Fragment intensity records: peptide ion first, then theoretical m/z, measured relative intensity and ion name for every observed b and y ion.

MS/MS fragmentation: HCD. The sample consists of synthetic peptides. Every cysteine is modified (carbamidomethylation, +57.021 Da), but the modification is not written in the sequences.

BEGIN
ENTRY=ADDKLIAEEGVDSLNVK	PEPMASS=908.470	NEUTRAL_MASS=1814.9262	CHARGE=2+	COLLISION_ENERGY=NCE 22
147.113	80 y_1
246.181	70 y_2
360.224	140 y_3
430.193	200 b_4
473.308	50 y_4
543.277	529 b_5
560.340	290 y_5
656.361	759 b_6
675.367	180 y_6
727.398	310 b_7
757.925	200 y_14++
774.436	50 y_7
785.883	60 b_15++
815.438	999 y_15++
831.457	350 y_8
835.418	180 b_16++
856.441	270 b_8
960.500	330 y_9
985.484	280 b_9
1042.505	70 b_10
1089.542	420 y_10
1141.573	110 b_11
1160.579	989 y_11
1256.600	240 b_12
1273.663	549 y_12
1386.747	210 y_13
1456.717	40 b_14
1570.760	60 b_15
1669.828	40 b_16
END

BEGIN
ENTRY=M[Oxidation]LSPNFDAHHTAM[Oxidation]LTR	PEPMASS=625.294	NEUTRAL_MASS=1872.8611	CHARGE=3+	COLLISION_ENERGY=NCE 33
175.119	130 y_1
261.127	989 b_2
276.167	50 y_2
348.159	330 b_3
389.251	30 y_3
423.219	140 y_7++
491.748	70 y_8++
515.227	50 b_9++
527.267	130 y_9++
536.286	30 y_4
584.780	90 y_10++
607.323	120 y_5
658.314	160 y_11++
706.323	20 b_6
708.371	220 y_6
715.336	200 y_12++
763.862	999 y_13++
799.858	30 b_14++
807.378	609 y_14++
845.430	270 y_7
863.920	60 y_15++
892.387	20 b_8
982.489	70 y_8
1029.446	50 b_9
1053.526	50 y_9
1168.553	30 y_10
END

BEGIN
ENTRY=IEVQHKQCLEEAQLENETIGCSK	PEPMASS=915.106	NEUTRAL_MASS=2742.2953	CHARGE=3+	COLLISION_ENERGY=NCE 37
147.113	100 y_1
234.145	240 y_2
243.134	829 b_2
342.202	100 b_3
394.175	210 y_3
451.197	999 y_4
470.261	70 b_4
512.256	70 b_8++
564.281	370 y_5
568.798	30 b_9++
607.320	90 b_5
633.319	60 b_10++
665.329	280 y_6
697.840	80 b_11++
733.359	190 b_12++
735.415	110 b_6
794.371	140 y_7
797.388	110 b_13++
863.473	100 b_7
908.414	360 y_8
1023.504	130 b_8
1037.457	400 y_9
1136.588	50 b_9
1150.541	300 y_10
1265.631	80 b_10
1278.599	70 y_11
1349.637	120 y_12
1465.710	40 b_12
1478.679	40 y_13
END

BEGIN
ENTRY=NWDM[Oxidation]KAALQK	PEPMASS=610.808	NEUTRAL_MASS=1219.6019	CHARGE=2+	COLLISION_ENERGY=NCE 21
147.113	500 y_1
275.171	280 y_2
301.130	609 b_2
388.255	210 y_3
403.234	120 y_7++
416.156	270 b_3
459.293	240 y_4
460.747	290 y_8++
473.726	90 b_8++
530.330	290 y_5
537.755	240 b_9++
553.787	699 y_9++
563.192	110 b_4
658.425	130 y_6
691.287	100 b_5
762.324	110 b_6
805.460	350 y_7
833.361	190 b_7
920.487	999 y_8
946.445	360 b_8
1074.504	350 b_9
END

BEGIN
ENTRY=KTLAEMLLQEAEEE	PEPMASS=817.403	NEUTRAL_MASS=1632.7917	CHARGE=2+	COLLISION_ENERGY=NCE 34
148.060	999 y_1
277.103	552 y_2
343.234	79 b_3
394.223	79 b_7++
406.146	158 y_3
414.271	184 b_4
450.765	131 b_8++
477.183	79 y_4
514.794	158 b_9++
543.314	315 b_5
579.315	473 b_10++
614.834	105 b_11++
674.354	368 b_6
734.284	79 y_6
743.877	105 b_13++
787.438	973 b_7
900.522	762 b_8
1028.581	447 b_9
1157.623	394 b_10
1228.661	289 b_11
1357.703	237 b_12
END

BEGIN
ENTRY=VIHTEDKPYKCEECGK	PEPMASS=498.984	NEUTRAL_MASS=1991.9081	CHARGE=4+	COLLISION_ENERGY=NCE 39
147.113	290 y_1
204.134	470 y_2
213.160	100 b_2
350.219	340 b_3
364.165	649 y_3
390.835	150 y_9+++
391.644	30 y_6++
451.266	60 b_4
455.691	270 y_7++
493.208	340 y_4
537.223	220 y_8++
580.309	30 b_5
585.750	629 y_9++
594.259	280 y_14+++
616.275	20 b_15+++
622.250	340 y_5
631.954	20 y_15+++
649.797	200 y_10++
695.336	100 b_6
707.310	60 y_11++
771.832	80 y_12++
782.281	999 y_6
822.356	180 y_13++
910.376	529 y_7
1073.439	290 y_8
1170.492	380 y_9
END

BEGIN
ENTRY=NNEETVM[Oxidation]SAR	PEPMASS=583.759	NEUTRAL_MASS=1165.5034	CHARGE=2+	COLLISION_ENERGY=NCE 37
175.119	415 y_1
229.093	999 b_2
246.156	130 y_2
333.188	571 y_3
340.673	65 y_6++
358.136	376 b_3
480.223	818 y_4
579.292	454 y_5
680.340	856 y_6
809.382	610 y_7
938.425	389 y_8
END

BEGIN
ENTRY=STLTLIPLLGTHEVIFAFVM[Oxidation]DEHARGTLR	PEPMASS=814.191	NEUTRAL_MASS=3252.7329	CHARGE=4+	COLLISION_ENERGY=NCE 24
175.119	29 y_1
189.087	101 b_2
302.171	29 b_3
403.219	87 b_4
470.260	29 y_8++
516.303	72 b_5
629.387	58 b_6
759.878	29 y_13++
768.051	29 y_20+++
833.412	29 y_14++
843.441	14 y_22+++
875.792	999 y_23+++
889.954	29 y_15++
913.486	391 y_24+++
951.181	174 y_25+++
984.864	246 y_26+++
1022.558	116 y_27+++
1072.539	14 y_18++
1151.573	43 y_20++
1313.184	101 y_23++
END